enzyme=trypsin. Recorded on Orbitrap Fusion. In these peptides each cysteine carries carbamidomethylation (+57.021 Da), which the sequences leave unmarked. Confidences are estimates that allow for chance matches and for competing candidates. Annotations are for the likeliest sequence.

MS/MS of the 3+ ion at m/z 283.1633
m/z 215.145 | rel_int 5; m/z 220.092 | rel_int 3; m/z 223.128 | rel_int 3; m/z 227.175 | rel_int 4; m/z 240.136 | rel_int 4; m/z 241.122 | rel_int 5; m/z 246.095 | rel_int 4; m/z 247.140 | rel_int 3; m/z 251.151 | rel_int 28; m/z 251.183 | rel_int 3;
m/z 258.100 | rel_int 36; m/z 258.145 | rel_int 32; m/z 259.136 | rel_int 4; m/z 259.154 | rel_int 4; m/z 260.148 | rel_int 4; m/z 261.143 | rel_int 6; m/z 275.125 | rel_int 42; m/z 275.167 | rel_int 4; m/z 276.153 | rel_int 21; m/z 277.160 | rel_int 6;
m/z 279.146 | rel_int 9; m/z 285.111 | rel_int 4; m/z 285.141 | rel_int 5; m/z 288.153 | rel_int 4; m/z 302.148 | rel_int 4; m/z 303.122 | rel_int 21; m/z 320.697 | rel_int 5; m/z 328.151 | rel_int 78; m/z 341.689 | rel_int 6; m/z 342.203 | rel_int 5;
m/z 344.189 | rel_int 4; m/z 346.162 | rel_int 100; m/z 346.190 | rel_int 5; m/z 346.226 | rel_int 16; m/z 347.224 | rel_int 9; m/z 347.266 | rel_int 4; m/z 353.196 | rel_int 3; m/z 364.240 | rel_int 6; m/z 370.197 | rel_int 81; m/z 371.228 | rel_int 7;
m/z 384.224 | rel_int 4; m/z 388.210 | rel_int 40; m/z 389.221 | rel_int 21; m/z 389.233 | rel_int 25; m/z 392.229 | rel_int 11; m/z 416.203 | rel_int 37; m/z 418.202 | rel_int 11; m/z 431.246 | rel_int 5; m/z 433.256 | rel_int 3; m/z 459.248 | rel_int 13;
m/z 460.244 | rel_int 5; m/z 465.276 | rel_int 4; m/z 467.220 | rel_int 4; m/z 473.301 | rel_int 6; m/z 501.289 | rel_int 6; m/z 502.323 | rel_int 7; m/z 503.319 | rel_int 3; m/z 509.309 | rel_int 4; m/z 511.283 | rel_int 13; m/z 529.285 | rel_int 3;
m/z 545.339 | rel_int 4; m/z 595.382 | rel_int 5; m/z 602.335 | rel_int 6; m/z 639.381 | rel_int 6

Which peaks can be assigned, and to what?
| m/z | ion |
|---|---|
| 276.153 | y2 |
| 389.233 | y3 |
| 502.323 | y4 |
| 639.381 | y5 |
| 346.162 | b3 |
| 459.248 | b4 |
| 258.145 | y2-H2O |
| 371.228 | y3-H2O |
| 328.151 | b3-H2O |
| 277.160 | prec-H2O³⁺ |
| 388.210 | internal-HHL |
| 501.289 | internal-HHLL |

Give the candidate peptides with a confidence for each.
AHHLLEK, probability 95%

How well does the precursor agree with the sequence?
The expected m/z is 283.1643, making the error -3.7 ppm.

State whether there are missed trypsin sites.
Zero missed sites.

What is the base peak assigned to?
The ion at m/z 346.162 is b3, corresponding to the first 3 residues (AHH), charge 1+.